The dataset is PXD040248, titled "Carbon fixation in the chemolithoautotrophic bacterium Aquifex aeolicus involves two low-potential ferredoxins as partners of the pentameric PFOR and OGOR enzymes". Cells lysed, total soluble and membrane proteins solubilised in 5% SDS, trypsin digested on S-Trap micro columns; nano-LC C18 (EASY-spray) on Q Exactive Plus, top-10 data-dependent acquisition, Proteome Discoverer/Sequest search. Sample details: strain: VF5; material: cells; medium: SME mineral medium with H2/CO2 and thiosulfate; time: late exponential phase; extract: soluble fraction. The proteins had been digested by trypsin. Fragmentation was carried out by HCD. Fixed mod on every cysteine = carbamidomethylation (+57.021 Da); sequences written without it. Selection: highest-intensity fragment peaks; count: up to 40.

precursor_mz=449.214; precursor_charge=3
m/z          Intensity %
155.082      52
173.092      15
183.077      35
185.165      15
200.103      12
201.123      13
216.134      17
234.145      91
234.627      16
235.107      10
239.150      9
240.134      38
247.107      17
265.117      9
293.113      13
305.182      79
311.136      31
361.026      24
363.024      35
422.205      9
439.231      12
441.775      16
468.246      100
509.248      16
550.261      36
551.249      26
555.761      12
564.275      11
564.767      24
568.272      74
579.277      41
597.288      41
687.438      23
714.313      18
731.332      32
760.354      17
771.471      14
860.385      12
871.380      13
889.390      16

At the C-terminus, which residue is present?
K (lysine).

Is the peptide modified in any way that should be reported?
Negative.

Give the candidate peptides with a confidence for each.
EAQKEYEYASK
P(correct): 99%
Close rivals: none close

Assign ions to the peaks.
y4+: 468.246
y2+: 234.145
y3+: 305.182
b5-H2O+: 568.272
y5-H2O+: 579.277
y5+: 597.288
b2-H2O+: 183.077
b6-H2O+: 731.332
b3-H2O+: 311.136
y9-NH3++: 564.767
y2-H2O+: 216.134
y6+: 760.354
y4++: 234.627
y8++: 509.248
y7+: 889.390
a2+: 173.092
y7-H2O+: 871.380
int. EY: 293.113
b4-H2O+: 439.231
int. AQ: 200.103
b7-H2O+: 860.385
y9-H2O++: 564.275
int. YA: 235.107
int. EY-CO: 265.117

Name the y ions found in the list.
y2, y3, y4, y5, y6, y7 and y8.